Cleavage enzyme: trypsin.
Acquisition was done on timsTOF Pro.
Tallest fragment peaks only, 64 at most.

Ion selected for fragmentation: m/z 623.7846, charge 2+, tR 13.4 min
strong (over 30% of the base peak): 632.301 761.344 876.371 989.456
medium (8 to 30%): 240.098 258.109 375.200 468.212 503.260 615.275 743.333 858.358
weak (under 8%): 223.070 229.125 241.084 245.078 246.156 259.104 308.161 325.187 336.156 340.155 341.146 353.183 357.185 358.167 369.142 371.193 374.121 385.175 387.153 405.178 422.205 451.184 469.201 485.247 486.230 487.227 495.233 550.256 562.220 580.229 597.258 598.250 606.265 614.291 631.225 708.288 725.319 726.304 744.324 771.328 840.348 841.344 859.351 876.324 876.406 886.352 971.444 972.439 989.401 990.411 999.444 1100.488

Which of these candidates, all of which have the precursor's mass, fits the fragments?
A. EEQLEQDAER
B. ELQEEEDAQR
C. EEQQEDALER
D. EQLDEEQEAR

Select D (EQLDEEQEAR). b and y ions with a match: 2 for A, 2 for B, 1 for C and 10 for D.

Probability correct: 99%
Peak assignments: y(7) at 876.371 | y(8) at 989.456 | y(6) at 761.344 | y(5) at 632.301 | y(4) at 503.260 | y(3) at 375.200 | y(6)-H2O at 743.333 | y(7)-H2O at 858.358 | b(4)-H2O at 468.212 | b(2)-H2O at 240.098 | b(2) at 258.109 | p-NH3(2+) at 615.275 | y(7)-NH3 at 859.351 | y(6)-NH3 at 744.324 | b(3)-H2O at 353.183 | b(5)-H2O at 597.258 | y(9)-H2O(2+) at 550.256 | y(4)-NH3 at 486.230 | y(5)-H2O at 614.291 | y(2) at 246.156 | y(9)-NH3 at 1100.488 | y(8)-H2O at 971.444 | b(2)-NH3 at 241.084 | y(8)(2+) at 495.233 | y(4)-H2O at 485.247 | b(3) at 371.193 | internal DEE at 374.121 | internal DE at 245.078 | internal EEQ-H2O at 369.142 | y(3)-H2O at 357.185 | internal EEQ at 387.153